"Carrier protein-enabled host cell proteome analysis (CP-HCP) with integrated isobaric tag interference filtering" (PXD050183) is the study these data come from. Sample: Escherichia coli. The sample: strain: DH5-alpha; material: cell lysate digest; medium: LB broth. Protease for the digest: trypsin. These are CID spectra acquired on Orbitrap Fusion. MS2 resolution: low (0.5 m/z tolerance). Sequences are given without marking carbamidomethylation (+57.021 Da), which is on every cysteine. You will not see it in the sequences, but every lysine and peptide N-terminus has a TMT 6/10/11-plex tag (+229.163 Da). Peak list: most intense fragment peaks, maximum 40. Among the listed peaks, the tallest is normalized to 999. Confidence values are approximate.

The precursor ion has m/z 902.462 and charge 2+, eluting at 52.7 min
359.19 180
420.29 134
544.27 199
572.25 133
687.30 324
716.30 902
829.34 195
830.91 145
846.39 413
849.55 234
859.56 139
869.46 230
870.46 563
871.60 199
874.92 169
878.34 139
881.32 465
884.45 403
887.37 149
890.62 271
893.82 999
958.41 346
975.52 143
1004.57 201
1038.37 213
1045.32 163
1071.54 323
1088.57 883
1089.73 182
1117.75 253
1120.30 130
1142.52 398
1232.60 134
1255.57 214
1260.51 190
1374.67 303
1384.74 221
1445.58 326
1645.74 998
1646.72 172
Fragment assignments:
y3: 420.29
y7: 846.39
y8: 975.52
y9: 1088.57
y11: 1260.51
y12: 1374.67
y13: 1445.58
b1: 359.19
b3: 544.27
b5: 716.30
b6: 829.34
b7: 958.41
b8: 1071.54
b9: 1142.52
b10: 1255.57
b11: 1384.74
precursor-H2O++: 893.82
y9 isotope: 1089.73
First choice: EANGDIELAIENMR (confident, 99%)
Mods: only the fixed ones | Elemental formula: C72[13C]4H127N20[15N]O27S | Share of listed intensity explained: 53% | Cleavages seen: 10 of 13 | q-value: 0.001 | Source protein: Elongation factor Ts (tsf, P0A6P3) | Protein positions: 29-42 | Observed mass: 1802.909 Da | Cleavage: one end was not made by the enzyme | Order taken from the database: G4-D5, N12-R14